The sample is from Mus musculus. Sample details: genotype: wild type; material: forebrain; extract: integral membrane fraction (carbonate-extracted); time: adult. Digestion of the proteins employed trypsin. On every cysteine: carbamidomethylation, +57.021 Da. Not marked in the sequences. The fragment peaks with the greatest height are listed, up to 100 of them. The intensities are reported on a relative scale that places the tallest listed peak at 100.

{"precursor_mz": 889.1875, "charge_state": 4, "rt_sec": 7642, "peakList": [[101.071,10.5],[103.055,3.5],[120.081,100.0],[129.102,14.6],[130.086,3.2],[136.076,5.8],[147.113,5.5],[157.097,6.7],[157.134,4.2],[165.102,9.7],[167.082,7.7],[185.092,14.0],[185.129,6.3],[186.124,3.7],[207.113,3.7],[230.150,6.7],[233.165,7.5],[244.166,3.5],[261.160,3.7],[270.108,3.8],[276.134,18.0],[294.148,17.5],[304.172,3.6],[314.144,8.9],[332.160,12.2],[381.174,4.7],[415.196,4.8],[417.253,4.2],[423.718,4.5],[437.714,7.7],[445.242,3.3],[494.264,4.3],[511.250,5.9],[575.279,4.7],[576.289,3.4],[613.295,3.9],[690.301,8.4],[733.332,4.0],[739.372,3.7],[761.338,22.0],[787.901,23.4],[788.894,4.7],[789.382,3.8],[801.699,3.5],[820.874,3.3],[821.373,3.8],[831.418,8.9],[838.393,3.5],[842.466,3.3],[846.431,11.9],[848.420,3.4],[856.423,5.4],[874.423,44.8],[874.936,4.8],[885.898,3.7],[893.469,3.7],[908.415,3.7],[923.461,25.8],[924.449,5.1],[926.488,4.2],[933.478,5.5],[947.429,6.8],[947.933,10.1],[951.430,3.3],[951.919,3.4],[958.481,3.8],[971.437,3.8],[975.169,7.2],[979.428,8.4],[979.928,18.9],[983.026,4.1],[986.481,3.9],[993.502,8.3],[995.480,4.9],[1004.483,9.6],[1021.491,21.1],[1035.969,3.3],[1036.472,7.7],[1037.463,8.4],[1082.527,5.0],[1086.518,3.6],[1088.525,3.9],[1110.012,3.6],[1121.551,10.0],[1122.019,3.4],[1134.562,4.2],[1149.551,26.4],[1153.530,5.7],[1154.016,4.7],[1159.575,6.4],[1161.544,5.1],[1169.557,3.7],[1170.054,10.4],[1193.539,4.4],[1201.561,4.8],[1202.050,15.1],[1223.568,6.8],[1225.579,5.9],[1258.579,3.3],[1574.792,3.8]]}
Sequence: GGTSPYNTLIAESVGFNPSSPPVFNSPGSYREPK
Match probability: 90%
Modified residues: none
Elemental formula: C159H237N41O52
Error: +1.3 ppm
Explained intensity: 26%
Bond coverage: 10 of 33
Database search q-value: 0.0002
From protein: Adhesion G protein-coupled receptor L1 (Adgrl1, Q80TR1)
Order not shown by the fragments: G1-V14, G15-N17, P22-F24, N25-S26, P27-E32
Fragment ions:
m/z 120.081: immonium F
m/z 129.102: y1-H2O
m/z 130.086: y1-NH3
m/z 136.076: immonium Y
m/z 147.113: y1
m/z 244.166: y2
m/z 739.372: y13^2+
m/z 787.901: y14^2+
m/z 831.418: y15^2+
m/z 874.936: y16^2+
m/z 923.461: y17^2+
m/z 933.478: y8
m/z 1082.527: y20^2+
m/z 1134.562: y10
m/z 1574.792: y14
Probably mixed in: FRCPEALFQPSFLGMESCGIHETTFNSIM[Oxidation]K (4+, m/z 888.41): y2 294.148, y4 494.264, b5 690.301, b6 761.338, y7 856.423, b7 874.423, b8 1021.491, y9 1086.518, b9 1149.551, y10 1223.568